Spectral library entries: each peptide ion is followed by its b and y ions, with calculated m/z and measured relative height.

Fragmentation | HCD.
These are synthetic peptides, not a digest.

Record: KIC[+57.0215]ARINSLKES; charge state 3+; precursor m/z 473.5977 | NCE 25
106.050 | 17 y1
235.092 | 11 y2
242.186 | 11 b2
363.187 | 6 y3
509.288 | 11 y9²⁺
528.803 | 39 b9²⁺
589.303 | 100 y10²⁺
592.850 | 61 b10²⁺
645.845 | 100 y11²⁺
657.372 | 11 b11²⁺

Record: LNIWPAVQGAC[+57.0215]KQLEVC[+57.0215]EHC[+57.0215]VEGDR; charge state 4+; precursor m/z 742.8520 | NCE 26
175.119 | 4 y1
228.134 | 37 b2
341.218 | 17 b3
436.688 | 2 y7²⁺
527.298 | 7 b4
575.278 | 2 y5
581.224 | 2 y9²⁺
630.758 | 5 y10²⁺
669.853 | 2 b12²⁺
735.309 | 3 y6
758.674 | 4 y19³⁺
782.353 | 2 y20³⁺
814.703 | 100 y21³⁺
876.730 | 35 y22³⁺
904.480 | 2 b16²⁺
914.425 | 10 y23³⁺
959.914 | 2 y15²⁺
984.495 | 2 b17²⁺
1023.943 | 5 y17²⁺
1087.972 | 3 y18²⁺
1137.507 | 2 y19²⁺
1173.025 | 2 y20²⁺
1221.552 | 6 y21²⁺
1260.510 | 2 y10

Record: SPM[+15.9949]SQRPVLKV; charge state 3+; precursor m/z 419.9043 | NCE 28
118.086 | 36 y1
185.092 | 30 b2
246.181 | 30 y2
332.127 | 6 b3
352.163 | 9 b6²⁺
356.247 | 6 y6²⁺
359.265 | 9 y3
450.224 | 15 b8²⁺
463.793 | 64 y8²⁺
506.766 | 9 b9²⁺
537.310 | 100 y9²⁺
555.386 | 15 y5
570.813 | 9 b10²⁺
585.837 | 58 y10²⁺
703.319 | 6 b6
899.440 | 6 b8
1012.524 | 9 b9

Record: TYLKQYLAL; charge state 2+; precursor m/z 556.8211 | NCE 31
132.102 | 92 y1
203.139 | 100 y2
265.118 | 70 b2
378.202 | 15 b3
399.213 | 12 b6²⁺
455.755 | 12 b7²⁺
491.274 | 4 b8²⁺
506.297 | 8 b4
634.356 | 16 b5
735.440 | 23 y6
797.419 | 79 b6
848.524 | 50 y7
910.503 | 53 b7
981.540 | 26 b8

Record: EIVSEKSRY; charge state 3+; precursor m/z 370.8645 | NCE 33
182.081 | 5 y1
243.134 | 7 b2
277.158 | 6 y4²⁺
338.182 | 6 y2
341.680 | 3 y5²⁺
385.196 | 41 y6²⁺
425.214 | 41 y3
434.730 | 14 y7²⁺
553.309 | 52 y4
682.352 | 27 y5
769.384 | 100 y6
868.452 | 3 y7

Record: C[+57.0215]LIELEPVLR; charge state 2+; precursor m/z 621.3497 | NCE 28
175.119 | 4 y1
274.122 | 77 b2
288.203 | 2 y2
387.206 | 32 b3
484.324 | 36 y4
484.792 | 3 y8²⁺
516.249 | 15 b4
613.367 | 31 y5
629.333 | 5 b5
726.451 | 44 y6
758.375 | 3 b6
855.493 | 91 y7
968.578 | 100 y8
1081.662 | 3 y9

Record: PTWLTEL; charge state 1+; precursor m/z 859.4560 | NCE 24
199.108 | 4 b2
362.192 | 5 y3
385.187 | 46 b3
498.271 | 78 b4
599.319 | 57 b5
661.356 | 26 y5
728.361 | 100 b6

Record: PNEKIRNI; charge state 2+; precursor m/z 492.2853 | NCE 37
212.103 | 41 b2
341.146 | 11 b3
386.737 | 3 y6²⁺
402.246 | 29 y3
426.738 | 5 b7²⁺
443.759 | 16 y7²⁺
469.241 | 3 b4
515.330 | 42 y4
643.425 | 45 y5
772.468 | 61 y6
852.469 | 5 b7
886.510 | 100 y7